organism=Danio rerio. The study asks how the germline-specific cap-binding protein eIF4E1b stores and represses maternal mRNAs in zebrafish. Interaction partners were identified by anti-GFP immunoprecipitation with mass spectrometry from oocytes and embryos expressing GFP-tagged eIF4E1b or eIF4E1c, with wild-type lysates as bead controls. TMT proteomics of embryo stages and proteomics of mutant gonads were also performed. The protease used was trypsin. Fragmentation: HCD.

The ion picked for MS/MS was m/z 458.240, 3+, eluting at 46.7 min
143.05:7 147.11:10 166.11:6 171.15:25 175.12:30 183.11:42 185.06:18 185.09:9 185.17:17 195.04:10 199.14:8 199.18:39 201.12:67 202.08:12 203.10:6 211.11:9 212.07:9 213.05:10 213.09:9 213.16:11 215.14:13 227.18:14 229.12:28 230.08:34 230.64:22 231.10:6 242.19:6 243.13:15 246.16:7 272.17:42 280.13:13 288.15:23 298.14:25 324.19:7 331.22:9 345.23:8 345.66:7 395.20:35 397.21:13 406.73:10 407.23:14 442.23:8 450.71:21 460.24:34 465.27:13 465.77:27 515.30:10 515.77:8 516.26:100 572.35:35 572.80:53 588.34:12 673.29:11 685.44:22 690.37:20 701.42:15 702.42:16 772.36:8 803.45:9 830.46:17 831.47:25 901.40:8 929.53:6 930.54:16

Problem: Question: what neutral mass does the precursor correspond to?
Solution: Mass (neutral) 1371.698 Da, computed as (m/z − 1.00728) × 3.

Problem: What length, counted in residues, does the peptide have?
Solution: Its length is 11 residues.

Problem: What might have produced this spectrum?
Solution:
  EVILQ[+0.9840]VDDERR (very strong)

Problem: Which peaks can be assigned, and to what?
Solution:
166.11	y2^2
175.12	y1
201.12	a2
211.11	b2-H2O
229.12	b2
230.64	y3^2
288.15	y4^2
324.19	b3-H2O
331.22	y2
345.66	y5^2
395.20	y6^2
450.71	y7-H2O^2
516.26	y8^2
572.80	y9^2
673.29	y5-NH3
772.36	y6-NH3
901.40	y7-NH3

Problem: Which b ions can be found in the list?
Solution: b2.

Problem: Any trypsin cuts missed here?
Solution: Yes; the enzyme missed 1, after R10.